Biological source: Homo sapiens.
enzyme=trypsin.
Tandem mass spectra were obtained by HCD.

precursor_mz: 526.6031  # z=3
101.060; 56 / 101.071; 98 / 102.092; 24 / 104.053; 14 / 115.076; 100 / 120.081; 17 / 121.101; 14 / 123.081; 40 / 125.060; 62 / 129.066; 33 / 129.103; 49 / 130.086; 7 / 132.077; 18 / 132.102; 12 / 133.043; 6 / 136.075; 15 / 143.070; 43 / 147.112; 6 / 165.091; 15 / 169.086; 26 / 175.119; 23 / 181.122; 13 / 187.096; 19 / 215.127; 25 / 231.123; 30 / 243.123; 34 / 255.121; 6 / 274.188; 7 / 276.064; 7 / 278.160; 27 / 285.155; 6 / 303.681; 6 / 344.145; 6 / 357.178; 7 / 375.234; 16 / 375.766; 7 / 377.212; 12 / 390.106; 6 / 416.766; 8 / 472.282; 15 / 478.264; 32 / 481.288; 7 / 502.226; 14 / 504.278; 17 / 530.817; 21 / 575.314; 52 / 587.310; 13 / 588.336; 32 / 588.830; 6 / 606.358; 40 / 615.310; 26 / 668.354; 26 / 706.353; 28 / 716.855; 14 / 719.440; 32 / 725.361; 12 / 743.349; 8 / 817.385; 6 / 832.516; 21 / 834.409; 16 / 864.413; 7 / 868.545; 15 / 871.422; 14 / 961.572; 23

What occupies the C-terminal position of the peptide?
Residue: arginine (R).

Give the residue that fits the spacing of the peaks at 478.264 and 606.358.
The gap amounts to 128.094; the matching residue is lysine (K) at residue mass 128.095.

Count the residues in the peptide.
The peptide is 14 residues long.

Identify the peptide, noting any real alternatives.
1) GANC(+57.02)DVELLKTTTR: 99%

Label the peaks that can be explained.
  101.07 a2
  129.07 b2
  133.04 immonium C(cam)
  175.12 y1
  231.12 y4-NH3++
  303.68 y5++
  344.15 internal-DVE
  377.21 y3
  390.11 internal-NC(+57.02)D
  416.77 y7++
  472.28 y8-H2O++
  478.26 y4
  481.29 y8++
  530.82 y9++
  588.34 y10++
  606.36 y5
  668.35 y11++
  716.86 y12-NH3++
  719.44 y6
  725.36 y12++
  832.52 y7
  961.57 y8

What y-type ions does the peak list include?
y1, y3, y4, y5, y6, y7, y8, y9, y10, y11 and y12.

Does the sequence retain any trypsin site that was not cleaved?
1, on the C-terminal side of K10.

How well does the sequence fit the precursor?
The m/z should be 526.6032 in theory, so the error is -0.3 ppm.

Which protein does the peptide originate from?
Testis-specific gene 10 protein (TSGA10, Q9BZW7), residues 18 to 31.